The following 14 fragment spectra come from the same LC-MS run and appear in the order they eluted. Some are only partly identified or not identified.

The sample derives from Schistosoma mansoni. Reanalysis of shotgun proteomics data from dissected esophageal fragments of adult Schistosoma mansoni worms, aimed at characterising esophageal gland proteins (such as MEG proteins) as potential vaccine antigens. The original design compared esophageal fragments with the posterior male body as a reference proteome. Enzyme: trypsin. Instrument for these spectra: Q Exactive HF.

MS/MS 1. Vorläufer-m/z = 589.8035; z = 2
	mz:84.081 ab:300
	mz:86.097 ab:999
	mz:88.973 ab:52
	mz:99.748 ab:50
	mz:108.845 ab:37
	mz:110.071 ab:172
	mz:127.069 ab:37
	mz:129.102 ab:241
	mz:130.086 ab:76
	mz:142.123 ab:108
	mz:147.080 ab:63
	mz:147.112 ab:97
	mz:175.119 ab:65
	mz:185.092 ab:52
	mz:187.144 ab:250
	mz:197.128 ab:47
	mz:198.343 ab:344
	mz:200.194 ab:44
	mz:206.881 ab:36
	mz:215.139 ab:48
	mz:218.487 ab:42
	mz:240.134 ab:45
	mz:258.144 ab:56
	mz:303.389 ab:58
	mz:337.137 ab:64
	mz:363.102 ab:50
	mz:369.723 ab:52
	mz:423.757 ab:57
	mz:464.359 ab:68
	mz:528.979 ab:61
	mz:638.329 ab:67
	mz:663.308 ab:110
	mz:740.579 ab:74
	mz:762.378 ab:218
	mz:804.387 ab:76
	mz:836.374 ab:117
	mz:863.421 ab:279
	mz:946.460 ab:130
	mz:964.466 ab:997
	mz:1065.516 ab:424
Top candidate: ITTTVHEVEK, carrying a sodium ion in place of a proton (+21.982 Da) at an undetermined site
Confidence: probable
Assignments: 84.081 immonium K-NH3 | 86.097 immonium L/I | 110.071 immonium H | 129.102 y1-H2O | 130.086 y1-NH3 | 147.112 y1 | 187.144 a2 | 197.128 b2-H2O | 215.139 b2 | 258.144 y2-H2O | 663.308 y5 | 762.378 y6 | 804.387 b7 | 863.421 y7 | 946.460 y8-H2O | 964.466 y8 | 1065.516 y9

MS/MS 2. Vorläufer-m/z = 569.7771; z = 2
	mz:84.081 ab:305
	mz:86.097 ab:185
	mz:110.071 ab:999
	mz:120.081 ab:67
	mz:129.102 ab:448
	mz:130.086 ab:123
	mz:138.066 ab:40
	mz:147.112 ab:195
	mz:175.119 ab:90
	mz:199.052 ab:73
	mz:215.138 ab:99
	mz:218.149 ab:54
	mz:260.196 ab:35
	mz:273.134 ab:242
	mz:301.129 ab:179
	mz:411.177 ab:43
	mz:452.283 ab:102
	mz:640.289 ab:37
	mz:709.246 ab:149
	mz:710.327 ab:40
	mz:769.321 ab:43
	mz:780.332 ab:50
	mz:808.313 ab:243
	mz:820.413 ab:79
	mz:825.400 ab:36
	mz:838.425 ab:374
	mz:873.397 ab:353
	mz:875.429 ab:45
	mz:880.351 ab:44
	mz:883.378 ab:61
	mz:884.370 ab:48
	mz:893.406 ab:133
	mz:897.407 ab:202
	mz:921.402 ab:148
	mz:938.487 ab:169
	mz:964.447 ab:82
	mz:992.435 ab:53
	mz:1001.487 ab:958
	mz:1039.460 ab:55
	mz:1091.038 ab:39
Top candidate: HYQEEVLAK and a sodium ion in place of a proton (+21.982 Da), position not fixed by the fragments
Confidence: probable
Assignments: 84.081 immonium K-NH3 | 86.097 immonium L/I | 110.071 immonium H | 129.102 y1-H2O | 130.086 y1-NH3 | 147.112 y1 | 218.149 y2 | 273.134 a2 | 301.129 b2 | 411.177 b3-H2O | 709.246 b5 | 808.313 b6 | 820.413 y7-H2O | 838.425 y7 | 893.406 a7 | 921.402 b7 | 964.447 a8 | 992.435 b8 | 1001.487 y8

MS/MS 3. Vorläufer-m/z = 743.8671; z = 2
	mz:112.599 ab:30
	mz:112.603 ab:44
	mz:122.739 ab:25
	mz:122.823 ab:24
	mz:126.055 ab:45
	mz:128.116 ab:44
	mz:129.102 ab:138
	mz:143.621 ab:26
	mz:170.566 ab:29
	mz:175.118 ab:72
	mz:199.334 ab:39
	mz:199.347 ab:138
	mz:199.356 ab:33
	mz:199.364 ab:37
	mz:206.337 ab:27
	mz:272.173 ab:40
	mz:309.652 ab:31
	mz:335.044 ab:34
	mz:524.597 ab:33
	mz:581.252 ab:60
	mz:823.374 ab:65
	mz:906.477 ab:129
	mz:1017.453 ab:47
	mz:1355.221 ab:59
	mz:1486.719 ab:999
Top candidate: KIDSDLEGHPTPR plus a sodium ion in place of a proton (+21.982 Da), site not determined
Confidence: uncertain
Assignments: 175.118 y1 | 272.173 y2 | 581.252 b5 | 823.374 b7 | 906.477 y8 | 1017.453 b9 | 1486.719 precursor

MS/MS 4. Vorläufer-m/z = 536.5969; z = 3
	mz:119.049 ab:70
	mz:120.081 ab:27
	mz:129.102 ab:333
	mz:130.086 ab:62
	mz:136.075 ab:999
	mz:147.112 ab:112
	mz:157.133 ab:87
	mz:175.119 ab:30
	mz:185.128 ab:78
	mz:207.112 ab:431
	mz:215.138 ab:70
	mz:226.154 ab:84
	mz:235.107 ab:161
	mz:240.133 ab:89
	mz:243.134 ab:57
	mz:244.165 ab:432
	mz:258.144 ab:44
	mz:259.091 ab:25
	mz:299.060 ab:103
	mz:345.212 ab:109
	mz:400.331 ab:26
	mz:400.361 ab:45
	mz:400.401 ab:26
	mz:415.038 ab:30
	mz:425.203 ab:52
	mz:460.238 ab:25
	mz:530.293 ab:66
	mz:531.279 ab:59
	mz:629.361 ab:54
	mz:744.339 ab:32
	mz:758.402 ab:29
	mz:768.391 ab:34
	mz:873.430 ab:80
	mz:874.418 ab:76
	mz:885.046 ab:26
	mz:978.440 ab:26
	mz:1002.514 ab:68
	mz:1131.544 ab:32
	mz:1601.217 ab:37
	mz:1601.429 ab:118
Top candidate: YALEEKDEVAN[Deamidated]TPK
Confidence: probable
Explained intensity: 81%
Assignments: 129.102 y1-H2O | 130.086 y1-NH3 | 136.075 immonium Y | 147.112 y1 | 157.133 internal AL-CO | 185.128 internal AL | 207.112 a2 | 215.138 internal LE-CO | 226.154 y2-H2O | 235.107 b2 | 240.133 internal EK-H2O | 243.134 internal LE | 244.165 y2 | 258.144 internal EK | 259.091 internal EE | 345.212 y3 | 425.203 b7++ | 460.238 y4 | 531.279 y5 | 874.418 y8 | 978.440 b8 | 1002.514 y9 | 1131.544 y10

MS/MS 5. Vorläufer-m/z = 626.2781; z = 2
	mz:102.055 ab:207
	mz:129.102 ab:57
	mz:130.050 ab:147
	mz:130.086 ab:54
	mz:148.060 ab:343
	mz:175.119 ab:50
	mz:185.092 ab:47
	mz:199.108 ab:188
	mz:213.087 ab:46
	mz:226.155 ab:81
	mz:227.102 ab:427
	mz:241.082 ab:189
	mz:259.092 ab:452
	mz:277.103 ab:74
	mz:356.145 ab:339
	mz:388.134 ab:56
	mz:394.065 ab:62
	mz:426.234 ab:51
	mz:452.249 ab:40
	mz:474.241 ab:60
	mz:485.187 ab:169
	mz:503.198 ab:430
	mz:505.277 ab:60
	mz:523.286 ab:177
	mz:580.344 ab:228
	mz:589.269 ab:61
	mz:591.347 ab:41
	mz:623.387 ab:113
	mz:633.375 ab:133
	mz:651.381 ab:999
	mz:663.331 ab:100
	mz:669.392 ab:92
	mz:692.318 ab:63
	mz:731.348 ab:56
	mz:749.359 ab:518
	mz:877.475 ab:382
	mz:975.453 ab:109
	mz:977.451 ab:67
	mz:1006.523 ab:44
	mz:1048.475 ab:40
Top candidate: KPTAS[Phospho]LAPEEE
Confidence: favoured
Also possible: KPT[Phospho]ASLAPEEE - outside chance
Assignments for the first candidate: 102.055 immonium E | 130.050 y1-H2O | 148.060 y1 | 199.108 internal PT | 226.155 b2 | 227.102 internal PE | 259.092 y2-H2O | 277.103 y2 | 356.145 internal PEE | 388.134 y3-H2O | 485.187 y4-H2O | 503.198 y4 | 580.344 b6-H3PO4 | 651.381 b7-H3PO4 | 731.348 b7-H2O | 749.359 b7 | 877.475 b9-H3PO4 | 975.453 b9 | 1006.523 b10-H3PO4

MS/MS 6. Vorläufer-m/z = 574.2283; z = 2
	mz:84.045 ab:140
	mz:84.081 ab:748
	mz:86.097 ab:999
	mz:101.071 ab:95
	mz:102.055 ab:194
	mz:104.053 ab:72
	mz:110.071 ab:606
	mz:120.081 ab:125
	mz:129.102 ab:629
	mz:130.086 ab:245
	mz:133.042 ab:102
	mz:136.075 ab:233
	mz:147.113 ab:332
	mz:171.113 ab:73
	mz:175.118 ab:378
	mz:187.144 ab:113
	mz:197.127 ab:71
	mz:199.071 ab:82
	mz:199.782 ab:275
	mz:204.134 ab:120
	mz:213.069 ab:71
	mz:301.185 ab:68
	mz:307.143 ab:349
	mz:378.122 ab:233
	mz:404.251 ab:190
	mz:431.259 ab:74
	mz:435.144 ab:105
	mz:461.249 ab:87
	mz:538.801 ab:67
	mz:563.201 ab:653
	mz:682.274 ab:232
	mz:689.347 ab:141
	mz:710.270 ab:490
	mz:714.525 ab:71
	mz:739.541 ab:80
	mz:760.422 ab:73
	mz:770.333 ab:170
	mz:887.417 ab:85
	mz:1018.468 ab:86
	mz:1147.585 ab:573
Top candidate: C[Pyro-carbamidomethyl]PHGQFMC[Carbamidomethyl]K
Confidence: favoured
Assignments: 84.045 immonium Q-NH3 | 84.081 immonium K-NH3 | 101.071 immonium Q | 104.053 immonium M | 110.071 immonium H | 120.081 immonium F | 129.102 y1-H2O | 130.086 y1-NH3 | 133.042 immonium C(cam) | 147.113 y1 | 213.069 a2 | 307.143 y2 | 378.122 b3 | 435.144 b4 | 563.201 b5 | 682.274 a6 | 710.270 b6 | 770.333 y6

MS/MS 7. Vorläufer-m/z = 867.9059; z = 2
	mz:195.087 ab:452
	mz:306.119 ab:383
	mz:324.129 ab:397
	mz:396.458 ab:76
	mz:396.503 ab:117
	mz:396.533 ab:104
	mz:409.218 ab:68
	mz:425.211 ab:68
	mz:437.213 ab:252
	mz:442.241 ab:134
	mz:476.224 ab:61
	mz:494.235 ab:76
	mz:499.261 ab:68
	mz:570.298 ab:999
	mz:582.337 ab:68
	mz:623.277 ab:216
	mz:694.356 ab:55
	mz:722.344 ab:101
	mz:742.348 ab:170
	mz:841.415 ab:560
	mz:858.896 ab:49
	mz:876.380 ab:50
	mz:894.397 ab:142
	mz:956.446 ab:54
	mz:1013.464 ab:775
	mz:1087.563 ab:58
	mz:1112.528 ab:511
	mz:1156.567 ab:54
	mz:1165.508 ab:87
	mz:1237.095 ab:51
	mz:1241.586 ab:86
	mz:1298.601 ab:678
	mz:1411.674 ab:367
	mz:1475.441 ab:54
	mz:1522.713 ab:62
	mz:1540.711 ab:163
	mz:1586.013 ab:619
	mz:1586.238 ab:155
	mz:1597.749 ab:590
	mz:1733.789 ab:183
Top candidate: HGELGEVGDVGDAGPP[Oxidation]GR
Confidence: favoured
Assignments: 195.087 b2 | 306.119 b3-H2O | 324.129 b3 | 409.218 a4 | 425.211 y4-NH3 | 437.213 b4 | 442.241 y4 | 476.224 b5-H2O | 494.235 b5 | 499.261 y5 | 570.298 y6 | 623.277 b6 | 694.356 a7 | 722.344 b7 | 742.348 y8 | 841.415 y9 | 858.896 precursor-H2O++ | 876.380 b9-H2O | 894.397 b9 | 956.446 y10 | 1013.464 y11 | 1112.528 y12 | 1165.508 b12 | 1241.586 y13 | 1298.601 y14 | 1411.674 y15 | 1522.713 y16-H2O | 1540.711 y16 | 1597.749 y17

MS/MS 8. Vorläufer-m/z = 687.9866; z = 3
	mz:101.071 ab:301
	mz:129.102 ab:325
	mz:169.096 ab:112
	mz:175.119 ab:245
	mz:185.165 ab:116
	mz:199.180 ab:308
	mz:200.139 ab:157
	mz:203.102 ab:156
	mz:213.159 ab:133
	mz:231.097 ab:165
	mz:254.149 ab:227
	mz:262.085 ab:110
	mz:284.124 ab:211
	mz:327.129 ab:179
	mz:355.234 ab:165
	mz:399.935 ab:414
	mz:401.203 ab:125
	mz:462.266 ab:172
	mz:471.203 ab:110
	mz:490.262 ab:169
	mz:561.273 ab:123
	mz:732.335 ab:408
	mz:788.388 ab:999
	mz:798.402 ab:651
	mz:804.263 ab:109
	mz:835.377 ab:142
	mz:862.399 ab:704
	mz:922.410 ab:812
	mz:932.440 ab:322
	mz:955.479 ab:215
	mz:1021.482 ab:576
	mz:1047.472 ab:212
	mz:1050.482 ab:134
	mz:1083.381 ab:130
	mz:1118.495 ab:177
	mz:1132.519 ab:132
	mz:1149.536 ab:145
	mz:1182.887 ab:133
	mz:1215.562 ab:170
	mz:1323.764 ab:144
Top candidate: SVM[Oxidation]NLQSAPAN[Deamidated]GSPNDLSSR
Confidence: probable
Explained intensity: 31%
Assignments: 101.071 immonium Q | 169.096 b2-H2O | 175.119 y1 | 284.124 internal PAN[Deamidated] | 327.129 internal PND | 462.266 y4 | 561.273 b5 | 788.388 y7 | 932.440 y9 | 1047.472 y10 | 1118.495 y11 | 1215.562 y12

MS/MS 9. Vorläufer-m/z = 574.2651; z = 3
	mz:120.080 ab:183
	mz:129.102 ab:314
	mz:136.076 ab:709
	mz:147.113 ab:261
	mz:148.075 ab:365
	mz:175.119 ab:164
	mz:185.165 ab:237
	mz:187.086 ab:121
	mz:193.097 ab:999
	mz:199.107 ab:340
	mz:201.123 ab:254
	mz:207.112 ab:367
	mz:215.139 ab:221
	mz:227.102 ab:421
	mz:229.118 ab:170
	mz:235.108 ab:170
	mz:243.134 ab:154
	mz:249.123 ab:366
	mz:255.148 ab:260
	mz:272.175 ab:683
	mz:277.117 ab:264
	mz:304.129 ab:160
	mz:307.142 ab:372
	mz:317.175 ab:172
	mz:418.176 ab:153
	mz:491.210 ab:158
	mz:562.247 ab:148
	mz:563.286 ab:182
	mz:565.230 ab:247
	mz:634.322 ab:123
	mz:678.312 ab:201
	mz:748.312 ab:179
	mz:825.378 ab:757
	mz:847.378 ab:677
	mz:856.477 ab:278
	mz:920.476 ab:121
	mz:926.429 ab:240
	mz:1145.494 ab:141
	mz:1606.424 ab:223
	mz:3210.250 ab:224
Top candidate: AYEVLDEQEGH[Carbamidomethyl]AFR
Confidence: outside chance
Assignments: 120.080 immonium F | 136.076 immonium Y | 175.119 y1 | 207.112 a2 | 235.108 b2 | 825.378 y13++ | 1145.494 y9

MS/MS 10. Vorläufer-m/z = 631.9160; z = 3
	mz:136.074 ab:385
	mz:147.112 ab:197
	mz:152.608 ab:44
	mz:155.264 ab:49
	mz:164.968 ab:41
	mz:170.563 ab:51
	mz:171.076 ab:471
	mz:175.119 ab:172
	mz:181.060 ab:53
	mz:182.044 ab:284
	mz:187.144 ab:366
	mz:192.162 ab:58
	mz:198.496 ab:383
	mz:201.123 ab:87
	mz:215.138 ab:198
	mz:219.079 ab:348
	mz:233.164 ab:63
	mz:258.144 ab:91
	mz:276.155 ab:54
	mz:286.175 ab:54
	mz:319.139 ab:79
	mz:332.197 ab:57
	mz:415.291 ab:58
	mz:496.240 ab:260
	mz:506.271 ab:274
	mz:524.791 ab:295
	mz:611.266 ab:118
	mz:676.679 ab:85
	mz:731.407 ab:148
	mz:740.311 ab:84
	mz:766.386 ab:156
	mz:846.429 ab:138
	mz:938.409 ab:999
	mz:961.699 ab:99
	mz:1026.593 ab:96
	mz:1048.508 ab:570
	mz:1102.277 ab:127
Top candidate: DMFDYM[Oxidation]HPTEN[Deamidated]GYEK
Confidence: uncertain
Also possible: DM[Oxidation]FDYMHPTEN[Deamidated]GYEK - outside chance
Assignments for the first candidate: 136.074 immonium Y | 147.112 y1 | 219.079 a2 | 258.144 y2-H2O | 276.155 y2 | 496.240 y4 | 611.266 y5 | 740.311 y6 | 938.409 y8

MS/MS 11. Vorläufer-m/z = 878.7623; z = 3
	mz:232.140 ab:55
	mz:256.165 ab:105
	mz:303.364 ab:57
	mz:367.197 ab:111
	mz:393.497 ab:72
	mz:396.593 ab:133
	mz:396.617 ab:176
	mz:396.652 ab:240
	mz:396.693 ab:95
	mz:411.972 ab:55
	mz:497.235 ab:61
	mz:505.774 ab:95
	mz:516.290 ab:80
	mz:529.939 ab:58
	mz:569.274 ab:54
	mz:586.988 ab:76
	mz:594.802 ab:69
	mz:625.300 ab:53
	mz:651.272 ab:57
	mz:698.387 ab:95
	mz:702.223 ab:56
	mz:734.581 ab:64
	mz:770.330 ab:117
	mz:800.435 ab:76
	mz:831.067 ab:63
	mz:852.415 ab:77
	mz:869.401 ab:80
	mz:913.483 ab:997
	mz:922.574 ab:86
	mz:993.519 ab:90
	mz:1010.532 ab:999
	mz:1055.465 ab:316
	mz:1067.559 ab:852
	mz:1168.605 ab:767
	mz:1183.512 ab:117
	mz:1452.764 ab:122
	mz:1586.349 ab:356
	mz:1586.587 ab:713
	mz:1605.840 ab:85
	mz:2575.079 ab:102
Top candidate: GAP[Oxidation]GPTGATGDVGEP[Oxidation]GLTGPP[Oxidation]GLNGNIGR
Confidence: outside chance
Assignments: 232.140 y2 | 497.235 b6 | 505.774 y10++ | 516.290 y5 | 625.300 b8 | 800.435 y8 | 913.483 y9 | 993.519 y10-NH3 | 1010.532 y10 | 1067.559 y11 | 1168.605 y12 | 1183.512 b14

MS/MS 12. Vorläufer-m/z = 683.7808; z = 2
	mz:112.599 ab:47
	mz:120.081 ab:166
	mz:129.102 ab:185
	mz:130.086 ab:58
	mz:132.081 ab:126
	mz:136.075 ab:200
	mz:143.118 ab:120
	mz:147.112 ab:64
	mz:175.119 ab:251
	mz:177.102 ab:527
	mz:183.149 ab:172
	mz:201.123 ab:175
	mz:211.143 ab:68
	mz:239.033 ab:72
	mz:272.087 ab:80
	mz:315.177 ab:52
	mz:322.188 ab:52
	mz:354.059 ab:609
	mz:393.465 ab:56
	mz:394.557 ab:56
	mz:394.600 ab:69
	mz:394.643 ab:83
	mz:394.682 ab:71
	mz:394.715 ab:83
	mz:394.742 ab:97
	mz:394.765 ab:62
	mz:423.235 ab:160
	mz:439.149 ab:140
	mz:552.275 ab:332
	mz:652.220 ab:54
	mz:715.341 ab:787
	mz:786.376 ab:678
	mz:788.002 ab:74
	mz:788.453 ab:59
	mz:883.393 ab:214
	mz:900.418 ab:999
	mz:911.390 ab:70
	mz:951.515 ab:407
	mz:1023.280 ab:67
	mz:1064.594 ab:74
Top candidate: SC[Trioxidation]DLNAYETFR
Confidence: probable
Explained intensity: 59%
Assignments: 120.081 immonium F | 136.075 immonium Y | 175.119 y1 | 239.033 b2 | 322.188 y2 | 354.059 b3 | 423.235 y3 | 552.275 y4 | 652.220 b6 | 715.341 y5 | 786.376 y6 | 883.393 y7-NH3 | 900.418 y7

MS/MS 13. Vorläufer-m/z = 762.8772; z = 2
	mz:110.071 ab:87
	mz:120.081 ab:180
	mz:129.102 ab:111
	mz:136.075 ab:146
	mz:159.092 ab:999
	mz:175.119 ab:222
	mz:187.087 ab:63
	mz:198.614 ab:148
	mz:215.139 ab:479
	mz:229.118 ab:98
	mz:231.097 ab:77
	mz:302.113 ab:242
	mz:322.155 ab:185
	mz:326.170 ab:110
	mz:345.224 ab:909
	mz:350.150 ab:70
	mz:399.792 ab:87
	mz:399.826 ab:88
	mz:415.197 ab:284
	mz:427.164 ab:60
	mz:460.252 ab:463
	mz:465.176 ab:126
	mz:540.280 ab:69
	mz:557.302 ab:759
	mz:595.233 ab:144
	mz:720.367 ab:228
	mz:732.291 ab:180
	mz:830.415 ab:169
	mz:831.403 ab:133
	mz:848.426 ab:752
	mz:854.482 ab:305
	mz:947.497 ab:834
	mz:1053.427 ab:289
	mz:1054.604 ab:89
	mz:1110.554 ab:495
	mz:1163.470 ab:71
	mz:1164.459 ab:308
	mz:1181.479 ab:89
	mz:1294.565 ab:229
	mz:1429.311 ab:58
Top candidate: IDWYVQYPN[Deamidated]GIR
Confidence: secure
Explained intensity: 67%
Assignments: 136.075 immonium Y | 159.092 immonium W | 175.119 y1 | 229.118 b2 | 302.113 internal DW | 322.155 internal WY-CO | 345.224 y3 | 350.150 internal WY | 415.197 b3 | 460.252 y4 | 465.176 internal DWY | 540.280 y5-NH3 | 557.302 y5 | 720.367 y6 | 831.403 y7-NH3 | 848.426 y7 | 947.497 y8 | 1110.554 y9

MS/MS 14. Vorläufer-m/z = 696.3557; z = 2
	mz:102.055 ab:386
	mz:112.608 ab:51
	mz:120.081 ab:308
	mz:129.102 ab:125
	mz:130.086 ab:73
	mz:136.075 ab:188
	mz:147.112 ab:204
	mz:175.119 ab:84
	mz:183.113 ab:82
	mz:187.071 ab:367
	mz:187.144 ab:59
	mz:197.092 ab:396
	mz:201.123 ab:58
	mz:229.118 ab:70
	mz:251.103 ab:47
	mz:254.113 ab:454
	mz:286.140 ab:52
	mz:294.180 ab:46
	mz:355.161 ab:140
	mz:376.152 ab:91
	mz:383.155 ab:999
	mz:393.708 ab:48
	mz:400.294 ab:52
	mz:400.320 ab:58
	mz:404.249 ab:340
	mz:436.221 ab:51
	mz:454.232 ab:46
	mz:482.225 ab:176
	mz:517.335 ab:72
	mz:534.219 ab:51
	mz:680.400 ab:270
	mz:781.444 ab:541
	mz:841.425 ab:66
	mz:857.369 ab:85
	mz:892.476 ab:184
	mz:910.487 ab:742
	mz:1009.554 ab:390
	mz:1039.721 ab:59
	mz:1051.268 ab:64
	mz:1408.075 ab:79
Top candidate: VN[Ammonia-loss]GEVETYISAVK
Confidence: favoured
Assignments: 102.055 immonium E | 129.102 y1-H2O | 130.086 y1-NH3 | 136.075 immonium Y | 147.112 y1 | 183.113 internal IS-H2O | 187.071 internal GE | 197.092 b2 | 201.123 internal IS | 229.118 internal EV | 254.113 b3 | 286.140 internal GEV | 355.161 a4 | 383.155 b4 | 404.249 y4 | 454.232 a5 | 482.225 b5 | 517.335 y5 | 680.400 y6 | 781.444 y7 | 857.369 b8-H2O | 892.476 y8-H2O | 910.487 y8 | 1009.554 y9